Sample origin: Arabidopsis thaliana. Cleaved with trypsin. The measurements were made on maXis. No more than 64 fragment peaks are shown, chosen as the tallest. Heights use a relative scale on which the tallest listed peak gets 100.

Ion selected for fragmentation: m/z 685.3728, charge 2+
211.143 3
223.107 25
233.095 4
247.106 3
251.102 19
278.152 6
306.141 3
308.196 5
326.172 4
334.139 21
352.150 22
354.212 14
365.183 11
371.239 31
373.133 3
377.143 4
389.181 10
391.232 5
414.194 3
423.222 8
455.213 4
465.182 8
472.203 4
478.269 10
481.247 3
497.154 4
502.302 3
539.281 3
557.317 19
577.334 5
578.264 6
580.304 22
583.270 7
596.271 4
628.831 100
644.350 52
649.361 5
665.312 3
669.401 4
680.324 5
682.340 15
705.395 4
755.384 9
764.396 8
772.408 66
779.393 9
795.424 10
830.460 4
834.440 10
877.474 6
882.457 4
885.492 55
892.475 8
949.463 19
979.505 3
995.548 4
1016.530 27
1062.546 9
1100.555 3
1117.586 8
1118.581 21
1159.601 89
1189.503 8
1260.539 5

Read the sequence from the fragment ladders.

Precursor (2+) at m/z 685.3728: neutral mass 1368.731 Da.

We read the y series from the C-terminus, starting from water plus a proton (19.018):
y2 278.152: +259.134 = a gap that may be K + M (this step gives no order)
y3 365.183: +87.031 = S
y4 478.269: +113.086 = L/I
y5 577.334: +99.065 = V
y6 705.395: +128.061 = Q
y7 834.440: +129.045 = E
y8 949.463: +115.023 = D
y9 1062.546: +113.083 = L/I
y10 1159.601: +97.055 = P
The last y ion falls 210.14 short of MH+, which corresponds to a gap that may be L/I + P (this step gives no order)

b-ion series, N-terminus onward, starting at 1.007 (a proton):
b2 211.143: +210.136 = a gap that may be L/I + P (this step gives no order)
b3 308.196: +97.053 = P
b(n) 892.475: +584.279 = an unread stretch

That gives [210.136 Da]PLDEQVLS[259.134 Da]; these steps do not settle the rest. I and L are not distinguished.

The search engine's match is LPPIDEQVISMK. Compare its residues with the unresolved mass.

- LP: calculated 210.137, observed 210.136
- MK: calculated 259.135, observed 259.134
Whole peptide: calculated 1368.732 Da, measured 1368.731.

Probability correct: 99%
Peaks accounted for: 628.831 (y11++), 1159.601 (y10), 580.304 (y10++), 949.463 (y8), 682.340 (PIDEQV internal), 365.183 (y3), 478.269 (y4), 834.440 (y7), 1062.546 (y9), 892.475 (b8), 423.222 (PPID internal), 583.270 (PIDEQ internal), 278.152 (y2), 308.196 (b3), 680.324 (PPIDEQ internal), 577.334 (y5), 472.203 (DEQV internal), 326.172 (PID internal), 705.395 (y6), 455.213 (PIDE internal), 211.143 (b2), 373.133 (DEQ internal)
Apparently also in the isolation window: SYTMLQSWPVR (2+, m/z 684.34): 251.102 (b2), 352.150 (b3), 371.239 (y3), 557.317 (y4), 596.271 (b5), 644.350 (y5), 772.408 (y6), 885.492 (y7), 1016.530 (y8), 1117.586 (y9)